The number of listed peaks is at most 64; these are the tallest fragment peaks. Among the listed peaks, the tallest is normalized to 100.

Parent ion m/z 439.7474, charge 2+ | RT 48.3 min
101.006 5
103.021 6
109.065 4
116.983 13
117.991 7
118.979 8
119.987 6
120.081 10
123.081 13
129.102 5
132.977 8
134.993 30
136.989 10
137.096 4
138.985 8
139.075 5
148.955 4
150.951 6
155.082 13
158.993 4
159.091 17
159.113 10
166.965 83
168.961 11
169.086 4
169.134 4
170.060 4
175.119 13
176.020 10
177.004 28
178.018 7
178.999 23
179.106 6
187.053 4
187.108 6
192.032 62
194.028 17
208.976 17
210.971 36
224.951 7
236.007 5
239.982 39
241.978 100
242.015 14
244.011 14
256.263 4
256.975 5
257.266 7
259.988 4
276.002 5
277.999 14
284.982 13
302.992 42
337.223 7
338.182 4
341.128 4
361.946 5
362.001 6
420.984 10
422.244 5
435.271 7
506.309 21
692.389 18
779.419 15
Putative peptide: VSWAFLR 0.90
Explained intensity: 13%; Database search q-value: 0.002; Stretches of unproven order: F5-L6
Assigned peaks: 506.309 -> y(4); 692.389 -> y(5); 159.091 -> imm W; 779.419 -> y(6); 175.119 -> y(1); 159.113 -> a(2); 120.081 -> imm F; 435.271 -> y(3); 187.108 -> b(2); 338.182 -> y(5)-NH3^2

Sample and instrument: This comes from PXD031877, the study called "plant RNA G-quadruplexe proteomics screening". Taxonomy: Arabidopsis thaliana. The sample: material: 7-day-old seedling lysate. Proteins were digested with trypsin. These spectra were measured on Q Exactive HF-X.